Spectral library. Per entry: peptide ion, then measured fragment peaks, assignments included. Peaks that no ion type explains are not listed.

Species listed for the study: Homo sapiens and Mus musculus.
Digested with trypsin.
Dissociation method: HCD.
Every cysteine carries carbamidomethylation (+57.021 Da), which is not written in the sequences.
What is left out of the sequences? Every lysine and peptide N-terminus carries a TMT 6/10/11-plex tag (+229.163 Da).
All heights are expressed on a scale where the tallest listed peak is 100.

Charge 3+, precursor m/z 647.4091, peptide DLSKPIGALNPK
230.170 100 intact tag
237.169 8 y2++
345.198 27 b1
376.278 23 y1
430.291 6 a2
451.793 33 b4++
458.282 6 b2
473.331 92 y2
500.319 7 b5++
545.318 12 b3
556.861 22 b6++
585.373 23 b7++
587.375 25 y3
620.892 40 b8++
641.740 11 precursor-NH3+++
677.433 26 b9++
700.456 10 y4
734.453 39 b10++
741.983 7 y10++
771.498 5 y5
798.516 11 y11++
828.522 17 y6
884.556 10 b4-H2O
902.580 9 b4
1038.659 25 y8
1467.891 6 b10
Probability: 99%

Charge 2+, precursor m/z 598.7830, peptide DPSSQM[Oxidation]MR
112.087 1 immonium R-NH3
158.092 3 y1-NH3
175.118 8 y1
230.169 23 intact tag
289.132 4 y2-NH3
306.159 3 y2
345.196 36 b1
529.277 4 b3
566.783 100 precursor-CH4SO++
616.310 3 b4
716.371 3 a5
744.368 6 b5
788.369 41 y7-CH4SO
852.363 5 y7
891.398 3 b6
Probability: 99%

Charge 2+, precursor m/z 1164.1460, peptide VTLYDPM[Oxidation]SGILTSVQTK
230.169 48 intact tag
301.243 18 a1
329.238 23 b1
376.275 24 y1
430.286 27 b2
477.322 21 y2
515.376 10 a3
543.369 32 b3
588.347 6 y3-NH3
605.379 23 y3
678.433 10 a4
704.448 11 y4
706.431 17 b4
791.484 14 y5
821.458 100 b5
892.526 21 y6
1132.146 29 precursor-CH4SO++
1175.725 11 y9
1262.757 9 y10
1442.839 37 y12-CH4SO
Probability: 99%

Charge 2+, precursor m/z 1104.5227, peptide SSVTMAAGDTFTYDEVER
120.080 10 immonium F
175.118 62 y1
230.170 100 intact tag
287.134 15 y2-NH3
317.201 37 b1
403.228 18 y3
404.232 68 b2
475.307 25 a3
503.303 36 b3
532.272 40 y4
604.349 47 b4
806.429 21 b6
1049.506 17 b9
1159.540 14 y9
Probability: 99%

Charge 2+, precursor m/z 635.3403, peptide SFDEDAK
230.167 100 intact tag
289.205 5 a1
317.199 20 b1
376.271 35 y1
447.307 57 y2
562.331 9 y3
579.291 30 b3
691.372 18 y4
708.327 5 b4
806.404 11 y5
823.353 35 b5
894.390 6 b6
953.458 13 y6
Probability: 99%